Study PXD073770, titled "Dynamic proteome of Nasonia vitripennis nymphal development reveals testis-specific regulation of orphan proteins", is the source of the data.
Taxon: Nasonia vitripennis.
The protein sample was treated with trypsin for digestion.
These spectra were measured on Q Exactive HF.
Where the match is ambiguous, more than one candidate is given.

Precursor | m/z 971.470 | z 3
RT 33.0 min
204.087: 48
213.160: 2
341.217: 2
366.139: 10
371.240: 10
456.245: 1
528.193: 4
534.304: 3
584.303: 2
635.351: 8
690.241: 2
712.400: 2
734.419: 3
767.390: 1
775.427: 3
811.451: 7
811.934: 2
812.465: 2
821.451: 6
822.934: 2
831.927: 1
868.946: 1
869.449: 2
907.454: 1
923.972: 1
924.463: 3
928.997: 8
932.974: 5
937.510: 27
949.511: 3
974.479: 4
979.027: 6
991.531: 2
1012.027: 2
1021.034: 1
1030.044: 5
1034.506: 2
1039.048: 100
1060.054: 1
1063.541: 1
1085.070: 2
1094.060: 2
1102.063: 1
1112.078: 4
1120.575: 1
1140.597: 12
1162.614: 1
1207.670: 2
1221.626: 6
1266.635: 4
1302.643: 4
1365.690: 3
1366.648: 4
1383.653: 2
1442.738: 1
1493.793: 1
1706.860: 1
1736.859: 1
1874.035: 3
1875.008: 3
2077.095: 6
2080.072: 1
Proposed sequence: VIQDQKVN[Glycan:HexNAc2Hex3Fuc1]QSVTYPVR, probability 90%
Mods: an N-glycan of composition HexNAc2Hex3Fuc1 on N8
Elemental formula: C122H202N26O55
Calculated mass: 2911.3809 Da
Cleavages seen: 12 of 15
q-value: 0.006
Measured neutral mass: 2911.388 Da
Ion assignments:
- Y1++, 1039.048
- ox HexNAc, 204.087
- Y0++, 937.510
- b10, 1140.597
- y3, 371.240
- ox HexHexNAc, 366.139
- y5, 635.351
- Y3++, 1221.626
- Y1, 2077.095
- y7, 821.451
- Y4++, 1302.643
- Y1+Fuc++, 1112.078
- ox Hex2HexNAc, 528.193
- y4, 534.304
- y8, 949.511
- Y0, 1874.035
- y6, 734.419
- b2, 213.160
- b5, 584.303
- b3, 341.217
- b6, 712.400
- Y5++, 1383.653
- b4, 456.245
- y9, 1063.541
- y10, 1162.614